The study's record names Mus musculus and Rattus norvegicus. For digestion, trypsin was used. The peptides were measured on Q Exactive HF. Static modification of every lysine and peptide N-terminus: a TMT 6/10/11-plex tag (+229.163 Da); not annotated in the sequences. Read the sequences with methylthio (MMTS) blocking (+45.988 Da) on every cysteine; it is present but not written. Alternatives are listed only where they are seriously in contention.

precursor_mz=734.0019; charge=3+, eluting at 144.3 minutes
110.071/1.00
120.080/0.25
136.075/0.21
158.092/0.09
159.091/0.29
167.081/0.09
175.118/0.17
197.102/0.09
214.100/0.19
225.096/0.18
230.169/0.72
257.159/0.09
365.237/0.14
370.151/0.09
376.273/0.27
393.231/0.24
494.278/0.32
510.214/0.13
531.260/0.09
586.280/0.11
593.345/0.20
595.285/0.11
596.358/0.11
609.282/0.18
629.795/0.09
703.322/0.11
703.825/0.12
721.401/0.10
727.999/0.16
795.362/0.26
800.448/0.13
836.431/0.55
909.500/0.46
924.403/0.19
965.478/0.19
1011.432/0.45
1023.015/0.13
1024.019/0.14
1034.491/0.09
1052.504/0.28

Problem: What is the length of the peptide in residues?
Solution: Peptide length = 16 residues.

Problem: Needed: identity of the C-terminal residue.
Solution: That is arginine (R).

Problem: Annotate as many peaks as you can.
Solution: 175.12 = y1 +R, 510.21 = y4 +SCV, 609.28 = y5 +V, 795.36 = y6 +W, 924.40 = y7 +E, 1011.43 = y8 +S, 393.23 = b1 +Y, 494.28 = b2 +T, 593.35 = b3 +V, 721.40 = b4 +Q, 836.43 = b5 +D, 965.48 = b6 +E, 1052.50 = b7 +S, 595.29 = b8^2+ +H, 703.32 = b10^2+ +SE, 158.09 = y1-NH3, 257.16 = y2-NH3, 1034.49 = b7-H2O, 586.28 = b8-H2O^2+, 629.80 = b9-H2O^2+, 365.24 = a1, 728.00 = parent-H2O^3+, 197.10 = internal SH-CO, 225.10 = internal SH, 110.07 = immonium H, 136.08 = immonium Y, 159.09 = immonium W, 230.17 = tag ion, 703.83 = b10^2+ isotope

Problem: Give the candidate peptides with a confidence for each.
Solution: YTVQDESHSEWVSCVR (confidence 99%)

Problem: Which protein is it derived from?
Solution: Small ribosomal subunit protein RACK1 (Rack1, P68040, Mus musculus), residues 140 to 155; it is shared, with other genes numbering 1.